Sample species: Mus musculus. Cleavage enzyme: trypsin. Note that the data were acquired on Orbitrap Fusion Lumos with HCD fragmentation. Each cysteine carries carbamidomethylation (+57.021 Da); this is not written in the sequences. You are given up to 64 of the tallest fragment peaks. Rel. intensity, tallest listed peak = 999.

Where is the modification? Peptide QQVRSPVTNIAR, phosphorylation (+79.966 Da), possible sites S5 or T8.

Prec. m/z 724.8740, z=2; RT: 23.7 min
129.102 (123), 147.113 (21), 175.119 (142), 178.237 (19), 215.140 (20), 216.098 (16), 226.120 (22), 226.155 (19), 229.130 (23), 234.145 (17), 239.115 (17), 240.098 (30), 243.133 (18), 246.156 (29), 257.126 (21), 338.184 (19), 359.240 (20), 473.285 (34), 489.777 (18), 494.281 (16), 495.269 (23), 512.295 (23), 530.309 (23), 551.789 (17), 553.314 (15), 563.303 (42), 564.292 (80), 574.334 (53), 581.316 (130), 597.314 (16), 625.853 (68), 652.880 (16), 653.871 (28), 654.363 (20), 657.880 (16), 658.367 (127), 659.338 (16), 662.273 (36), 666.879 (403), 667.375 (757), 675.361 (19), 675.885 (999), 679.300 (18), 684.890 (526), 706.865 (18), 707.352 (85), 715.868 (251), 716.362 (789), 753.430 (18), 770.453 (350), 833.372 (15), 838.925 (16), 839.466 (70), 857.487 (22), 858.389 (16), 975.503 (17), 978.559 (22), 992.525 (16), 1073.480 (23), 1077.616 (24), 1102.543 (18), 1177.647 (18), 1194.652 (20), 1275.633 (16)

Placement on S5 fits y5 at 574.334, b5 at 679.300 and y7 at 770.453; placement on T8 does not. The modified residue is S5: QQVRS(+79.97)PVTNIAR.

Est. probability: 99%
Explained peaks:
| m/z | ion |
|---|---|
| 175.119 | y1 |
| 246.156 | y2 |
| 359.240 | y3 |
| 473.285 | y4 |
| 574.334 | y5 |
| 770.453 | y7 |
| 257.126 | b2 |
| 512.295 | b4 |
| 679.300 | b5 |
| 753.430 | y7-NH3 |
| 839.466 | y8-H3PO4 |
| 239.115 | b2-H2O |
| 240.098 | b2-NH3 |
| 338.184 | b3-H2O |
| 494.281 | b4-H2O |
| 495.269 | b4-NH3 |
| 581.316 | b5-H3PO4 |
| 662.273 | b5-NH3 |
| 858.389 | b7-NH3 |
| 992.525 | b9-H3PO4 |
| 1073.480 | b9-NH3 |
| 553.314 | b10-H3PO4^2+ |
| 229.130 | a2 |
| 675.885 | precursor-H3PO4^2+ |
| 715.868 | precursor-H2O^2+ |
| 716.362 | precursor-NH3^2+ |
| 216.098 | TN internal |